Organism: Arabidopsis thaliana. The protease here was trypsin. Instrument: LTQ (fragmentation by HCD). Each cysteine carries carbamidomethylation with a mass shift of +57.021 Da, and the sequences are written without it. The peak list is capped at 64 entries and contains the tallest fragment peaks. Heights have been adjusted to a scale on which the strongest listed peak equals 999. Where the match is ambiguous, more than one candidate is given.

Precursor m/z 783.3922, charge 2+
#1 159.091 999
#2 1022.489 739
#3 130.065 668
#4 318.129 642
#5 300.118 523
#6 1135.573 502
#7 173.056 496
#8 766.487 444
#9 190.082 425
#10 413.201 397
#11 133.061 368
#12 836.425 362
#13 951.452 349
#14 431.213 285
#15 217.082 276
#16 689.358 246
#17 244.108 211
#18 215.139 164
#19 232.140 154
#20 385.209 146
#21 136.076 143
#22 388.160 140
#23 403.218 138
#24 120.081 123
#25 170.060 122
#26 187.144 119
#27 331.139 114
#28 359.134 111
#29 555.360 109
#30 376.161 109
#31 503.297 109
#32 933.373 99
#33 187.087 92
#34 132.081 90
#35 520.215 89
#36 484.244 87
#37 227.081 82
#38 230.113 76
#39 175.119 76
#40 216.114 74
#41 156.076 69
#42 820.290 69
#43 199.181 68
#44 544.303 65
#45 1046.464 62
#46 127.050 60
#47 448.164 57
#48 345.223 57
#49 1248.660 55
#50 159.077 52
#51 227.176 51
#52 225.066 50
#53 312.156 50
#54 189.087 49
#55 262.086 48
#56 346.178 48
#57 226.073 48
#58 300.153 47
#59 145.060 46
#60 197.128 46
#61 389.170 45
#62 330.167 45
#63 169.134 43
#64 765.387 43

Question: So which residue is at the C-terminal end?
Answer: Residue: arginine (R).

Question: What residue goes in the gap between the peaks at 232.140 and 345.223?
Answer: The gap amounts to 113.083; the matching residue is leucine or isoleucine (L/I) at residue mass 113.084.

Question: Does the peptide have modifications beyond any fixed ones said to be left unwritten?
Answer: No, none.

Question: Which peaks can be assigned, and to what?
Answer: 175.119 is y1 | 232.140 is y2 | 345.223 is y3 | 503.297 is y5 | 689.358 is y7 | 836.425 is y8 | 951.452 is y9 | 1022.489 is y10 | 1135.573 is y11 | 1248.660 is y12 | 217.082 is b2 | 318.129 is b3 | 431.213 is b4 | 544.303 is b5 | 300.118 is b3-H2O | 413.201 is b4-H2O | 189.087 is a2 | 403.218 is a4 | 159.077 is internal SA | 187.144 is internal TI-CO | 197.128 is internal TI-H2O | 199.181 is internal II-CO | 215.139 is internal TI | 227.176 is internal II | 300.153 is internal IAD | 312.156 is internal DTI-H2O | 330.167 is internal DTI | 120.081 is imm. F

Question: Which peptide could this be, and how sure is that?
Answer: TDTIIADFGESAIGR (confidence 99%)